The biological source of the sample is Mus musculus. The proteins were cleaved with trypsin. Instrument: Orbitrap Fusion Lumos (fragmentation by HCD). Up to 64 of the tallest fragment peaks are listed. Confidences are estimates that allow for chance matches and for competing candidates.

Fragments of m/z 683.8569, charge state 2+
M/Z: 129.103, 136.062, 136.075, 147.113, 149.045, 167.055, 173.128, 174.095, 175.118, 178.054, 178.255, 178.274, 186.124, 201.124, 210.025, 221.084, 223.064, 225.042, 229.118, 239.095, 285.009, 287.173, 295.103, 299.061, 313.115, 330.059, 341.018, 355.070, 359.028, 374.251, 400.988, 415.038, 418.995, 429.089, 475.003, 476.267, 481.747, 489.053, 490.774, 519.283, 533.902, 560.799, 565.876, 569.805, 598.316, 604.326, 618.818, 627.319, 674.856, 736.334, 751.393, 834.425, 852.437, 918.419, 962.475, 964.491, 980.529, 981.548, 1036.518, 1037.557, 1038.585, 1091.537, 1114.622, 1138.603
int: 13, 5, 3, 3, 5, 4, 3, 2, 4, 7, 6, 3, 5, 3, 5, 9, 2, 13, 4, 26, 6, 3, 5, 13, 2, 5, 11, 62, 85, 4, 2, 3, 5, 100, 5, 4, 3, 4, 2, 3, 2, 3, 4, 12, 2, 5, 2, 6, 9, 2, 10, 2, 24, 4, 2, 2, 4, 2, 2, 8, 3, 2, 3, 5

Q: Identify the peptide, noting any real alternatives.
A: LDTGKTFQAVMR
ID confidence: 0.99

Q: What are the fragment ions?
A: 175.118 = y1 | 476.267 = y4 | 604.326 = y5 | 751.393 = y6 | 852.437 = y7 | 980.529 = y8 | 490.774 = y8^2+ | 1037.557 = y9 | 519.283 = y9^2+ | 1138.603 = y10 | 569.805 = y10^2+ | 627.319 = y11^2+ | 229.118 = b2 | 481.747 = b9^2+ | 834.425 = y7-H2O | 560.799 = y10-H2O^2+ | 598.316 = b6-H2O | 201.124 = a2 | 674.856 = precursor-H2O^2+ | 287.173 = TGK internal